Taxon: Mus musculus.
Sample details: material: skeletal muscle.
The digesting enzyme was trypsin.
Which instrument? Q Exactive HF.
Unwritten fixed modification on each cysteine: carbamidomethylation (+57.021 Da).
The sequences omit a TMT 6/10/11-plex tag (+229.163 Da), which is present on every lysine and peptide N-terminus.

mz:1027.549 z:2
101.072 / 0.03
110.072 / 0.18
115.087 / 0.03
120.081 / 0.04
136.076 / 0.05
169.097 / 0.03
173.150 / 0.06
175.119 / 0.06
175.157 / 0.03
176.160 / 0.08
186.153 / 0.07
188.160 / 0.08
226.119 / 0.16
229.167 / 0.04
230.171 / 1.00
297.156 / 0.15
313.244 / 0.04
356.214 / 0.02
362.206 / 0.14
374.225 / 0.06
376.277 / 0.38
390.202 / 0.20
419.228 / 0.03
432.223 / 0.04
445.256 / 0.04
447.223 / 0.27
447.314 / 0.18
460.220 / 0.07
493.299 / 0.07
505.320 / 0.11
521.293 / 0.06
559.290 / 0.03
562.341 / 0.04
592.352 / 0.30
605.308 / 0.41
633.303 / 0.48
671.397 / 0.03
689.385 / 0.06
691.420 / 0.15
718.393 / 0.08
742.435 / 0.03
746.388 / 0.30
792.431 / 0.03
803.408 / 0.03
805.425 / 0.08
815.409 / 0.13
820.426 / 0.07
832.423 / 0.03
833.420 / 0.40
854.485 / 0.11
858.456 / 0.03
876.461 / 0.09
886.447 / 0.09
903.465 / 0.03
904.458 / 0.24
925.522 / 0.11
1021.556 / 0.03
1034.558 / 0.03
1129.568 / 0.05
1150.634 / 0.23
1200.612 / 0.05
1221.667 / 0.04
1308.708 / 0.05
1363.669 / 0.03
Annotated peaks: 101.072: imm. Q, 136.076: imm. Y, 169.097: internal-AP, 226.119: internal-PQ, 230.171: intact tag, 297.156: internal-APQ, 362.206: a(1), 376.277: y(1), 390.202: b(1), 419.228: a(2), 447.223: b(2), 460.220: internal-PQAY, 505.320: y(2), 559.290: internal-PQAYV, 592.352: y(3), 605.308: a(3), 633.303: b(3), 691.420: y(4), 718.393: a(4), 746.388: b(4), 805.425: a(5), 815.409: b(5)-H2O, 833.420: b(5), 854.485: y(5), 876.461: a(6), 886.447: b(6)-H2O, 904.458: b(6), 925.522: y(6), 1129.568: b(8), 1150.634: y(8), 1200.612: b(9), 1221.667: y(9), 1308.708: y(10), 1363.669: b(10)
Best match: CGWLSAPQAYVSEK
Probability: 0.99
Runners-up: none in contention
PTMs: only the fixed ones | Bonds covered: 12 of 13 | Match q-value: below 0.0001 | Measured neutral mass: 2053.083 Da | Residues whose order the peaks leave open: P7-Q8
Probable co-eluting peptide: GSFPAMITPAYQNAK (2+, m/z 1027.56): 374.225: b(2), 447.314: y(2), 521.293: b(3), 689.385: b(5), 820.426: b(6), 1034.558: b(8)